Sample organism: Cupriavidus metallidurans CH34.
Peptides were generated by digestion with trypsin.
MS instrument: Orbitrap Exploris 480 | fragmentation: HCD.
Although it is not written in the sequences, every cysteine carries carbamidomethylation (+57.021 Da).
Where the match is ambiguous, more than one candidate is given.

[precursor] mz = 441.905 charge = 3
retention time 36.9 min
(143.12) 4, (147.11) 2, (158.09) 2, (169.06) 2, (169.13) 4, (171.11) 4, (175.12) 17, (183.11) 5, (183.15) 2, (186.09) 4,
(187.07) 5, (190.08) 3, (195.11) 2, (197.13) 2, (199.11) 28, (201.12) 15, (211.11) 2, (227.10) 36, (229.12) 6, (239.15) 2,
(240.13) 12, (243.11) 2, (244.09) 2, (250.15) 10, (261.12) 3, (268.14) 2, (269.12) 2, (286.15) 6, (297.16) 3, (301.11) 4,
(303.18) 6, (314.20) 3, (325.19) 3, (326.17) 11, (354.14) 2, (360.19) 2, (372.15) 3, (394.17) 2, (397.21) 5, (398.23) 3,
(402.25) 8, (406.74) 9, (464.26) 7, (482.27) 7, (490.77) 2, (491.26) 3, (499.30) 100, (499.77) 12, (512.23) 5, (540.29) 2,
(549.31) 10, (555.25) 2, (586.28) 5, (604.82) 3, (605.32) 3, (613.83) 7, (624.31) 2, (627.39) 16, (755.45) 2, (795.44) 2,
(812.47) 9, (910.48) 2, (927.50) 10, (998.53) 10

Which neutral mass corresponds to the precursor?
1322.693 Da, i.e. (m/z − 1.00728) × 3.

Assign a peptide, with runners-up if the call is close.
PEVADGQKPVQR 0.99

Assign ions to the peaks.
143.12 int. VA-CO, 158.09 y1-NH3+, 169.13 int. PV-CO, 171.11 int. VA, 175.12 y1+, 186.09 int. GQ, 187.07 int. AD, 197.13 int. PV, 199.11 a2+, 201.12 int. EV-CO, 211.11 int. EV-H2O, 227.10 b2+, 229.12 int. EV, 244.09 int. ADG, 250.15 y4++, 286.15 y2-NH3+, 301.11 int. DGQ, 303.18 y2+, 314.20 y5++, 325.19 int. PVQ, 326.17 b3+, 372.15 int. ADGQ, 398.23 y7-NH3++, 402.25 y3+, 406.74 y7++, 464.26 y8++, 482.27 y4-NH3+, 490.77 y9-H2O++, 491.26 y9-NH3++, 499.30 y4+, 499.77 y9++, 512.23 b5+, 549.31 y10++, 604.82 y11-H2O++, 605.32 y11-NH3++, 613.83 y11++, 627.39 y5+, 755.45 y6+, 795.44 y7-NH3+, 812.47 y7+, 910.48 y8-NH3+, 927.50 y8+, 998.53 y9+

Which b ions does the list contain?
b2, b3 and b5.

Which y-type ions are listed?
y1, y2, y3, y4, y5, y6, y7, y8, y9, y10 and y11.